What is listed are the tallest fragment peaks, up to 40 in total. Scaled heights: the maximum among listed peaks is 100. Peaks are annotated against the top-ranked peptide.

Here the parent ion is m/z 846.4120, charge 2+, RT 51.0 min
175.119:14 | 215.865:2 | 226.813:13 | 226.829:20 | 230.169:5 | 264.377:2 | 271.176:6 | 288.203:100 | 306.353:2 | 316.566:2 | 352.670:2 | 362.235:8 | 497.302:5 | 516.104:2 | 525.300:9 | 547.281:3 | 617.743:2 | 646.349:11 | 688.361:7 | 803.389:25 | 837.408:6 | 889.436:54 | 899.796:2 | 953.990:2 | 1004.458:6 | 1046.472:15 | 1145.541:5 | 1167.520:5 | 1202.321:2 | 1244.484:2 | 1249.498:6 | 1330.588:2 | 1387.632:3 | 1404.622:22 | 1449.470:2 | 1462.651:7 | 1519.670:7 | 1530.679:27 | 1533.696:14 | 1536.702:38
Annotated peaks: 175.119: y1+ +R; 288.203: y2+ +I; 547.281: y5+ +GSD; 646.349: y6+ +V; 889.436: y9+ +GGE; 1004.458: y10+ +N(deam); 1167.520: y11+ +Y; 1330.588: y12+ +Y; 362.235: b1+ +(tmtpro)-G; 525.300: b2+ +Y; 688.361: b3+ +Y; 803.389: b4+ +N(deam); 1046.472: b7+ +GGE; 1145.541: b8+ +V; 1404.622: b11+ +GSD; 271.176: y2-NH3+; 497.302: a2+; 837.408: parent-H2O++
Plausible peptides:
* (tmtpro)-GYYN(deam)GGEVGSDIR (confident)
PTMs: a TMTpro tag on the N-terminus and deamidation on N4
Elemental formula: C67[13C]7H111N17[15N]2O26
Monoisotopic mass: 1690.8123 Da
Precursor mass error: -1.7 ppm
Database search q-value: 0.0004
Protein match: Adventurous gliding motility protein U (B9G79_14345, A0A1Z3NB59)
Location: 1047-1059
Species: Bdellovibrio bacteriovorus

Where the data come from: Digested with trypsin. Measurements were performed with Orbitrap Fusion Lumos as the instrument.